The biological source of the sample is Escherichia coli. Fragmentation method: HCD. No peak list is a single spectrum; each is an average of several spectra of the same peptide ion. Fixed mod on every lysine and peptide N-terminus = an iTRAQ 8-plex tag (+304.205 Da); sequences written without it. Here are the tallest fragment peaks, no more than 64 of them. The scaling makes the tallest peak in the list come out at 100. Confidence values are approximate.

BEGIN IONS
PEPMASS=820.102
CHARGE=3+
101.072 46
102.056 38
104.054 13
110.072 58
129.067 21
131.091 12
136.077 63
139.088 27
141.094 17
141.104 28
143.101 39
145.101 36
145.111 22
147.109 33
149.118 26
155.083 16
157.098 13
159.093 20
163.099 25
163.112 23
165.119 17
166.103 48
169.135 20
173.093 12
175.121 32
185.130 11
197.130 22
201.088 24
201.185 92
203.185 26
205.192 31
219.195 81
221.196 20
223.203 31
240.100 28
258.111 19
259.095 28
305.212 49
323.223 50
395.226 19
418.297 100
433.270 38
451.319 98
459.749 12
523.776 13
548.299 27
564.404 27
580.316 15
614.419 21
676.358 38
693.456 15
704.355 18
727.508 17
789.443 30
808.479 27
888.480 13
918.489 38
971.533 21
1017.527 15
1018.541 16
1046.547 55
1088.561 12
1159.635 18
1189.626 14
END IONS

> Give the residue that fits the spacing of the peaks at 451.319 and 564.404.
The spacing of 113.085 matches leucine or isoleucine (L/I), whose residue mass is 113.084.

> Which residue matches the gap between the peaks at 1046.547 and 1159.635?
That is a gap of 113.088, so it matches leucine or isoleucine (L/I) (residue mass 113.084).

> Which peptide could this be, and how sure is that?
1) QN(+0.98)QLEQLAEQYDELK (0.99)

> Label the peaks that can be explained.
101.07: imm Q, 102.06: imm E, 136.08: imm Y, 305.21: intact tag, 433.27: b1+, 451.32: y1+, 548.30: b2+, 564.40: y2+, 676.36: b3+, 693.46: y3+, 789.44: b4+, 808.48: y4+, 918.49: b5+, 971.53: y5+, 1018.54: a6+, 1046.55: b6+, 1159.64: b7+

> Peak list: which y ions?
y1, y2, y3, y4 and y5.

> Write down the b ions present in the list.
b1, b2, b3, b4, b5, b6 and b7.